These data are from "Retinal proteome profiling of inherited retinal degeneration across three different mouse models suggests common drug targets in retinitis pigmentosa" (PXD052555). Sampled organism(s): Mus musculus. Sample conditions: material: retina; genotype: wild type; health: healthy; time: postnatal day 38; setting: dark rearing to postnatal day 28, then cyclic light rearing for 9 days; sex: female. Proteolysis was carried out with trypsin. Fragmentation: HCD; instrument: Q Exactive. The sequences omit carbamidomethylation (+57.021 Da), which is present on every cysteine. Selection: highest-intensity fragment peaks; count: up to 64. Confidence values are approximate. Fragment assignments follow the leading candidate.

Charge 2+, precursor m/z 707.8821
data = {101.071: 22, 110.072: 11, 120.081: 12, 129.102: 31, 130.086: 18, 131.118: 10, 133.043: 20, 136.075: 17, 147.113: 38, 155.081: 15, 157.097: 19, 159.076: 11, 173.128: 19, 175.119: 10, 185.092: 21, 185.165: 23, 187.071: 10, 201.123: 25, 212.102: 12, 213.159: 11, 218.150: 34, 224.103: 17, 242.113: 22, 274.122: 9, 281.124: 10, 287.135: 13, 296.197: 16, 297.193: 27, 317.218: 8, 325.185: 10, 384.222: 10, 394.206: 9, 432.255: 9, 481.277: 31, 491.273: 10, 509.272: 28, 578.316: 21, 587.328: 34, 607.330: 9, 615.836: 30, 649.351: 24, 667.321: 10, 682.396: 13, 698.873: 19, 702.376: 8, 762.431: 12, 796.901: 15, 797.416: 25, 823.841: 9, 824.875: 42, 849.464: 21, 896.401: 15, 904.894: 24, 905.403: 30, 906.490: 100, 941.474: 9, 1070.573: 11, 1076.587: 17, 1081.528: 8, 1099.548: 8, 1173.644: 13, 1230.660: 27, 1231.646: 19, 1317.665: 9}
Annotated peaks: 129.102 (y1-H2O), 130.086 (y1-NH3), 147.113 (y1), 155.081 (internal GP), 157.097 (a2), 159.076 (internal AS), 185.092 (b2), 201.123 (y2-NH3), 212.102 (internal GPG), 218.150 (y2), 224.103 (b3-H2O), 242.113 (b3), 317.218 (y3), 325.185 (internal GPGL), 481.277 (a6), 509.272 (b6), 578.316 (y6), 587.328 (y13++), 607.330 (y14-NH3++), 615.836 (y14++), 649.351 (y7), 698.873 (precursor-H2O++), 762.431 (y8), 849.464 (y9), 906.490 (y10), 1076.587 (y12), 1173.644 (y13), 1230.660 (y14)
Suggested sequence: PSGPGLGSLASSSVAK, 0.99
Explained intensity: 56%
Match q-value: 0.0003
From protein: APC membrane recruitment protein 2 (Amer2, Q8CCJ4)
Position in protein: 136-151
Observed mass: 1413.750 Da
Order not shown by the fragments: P1-S2, G5-L6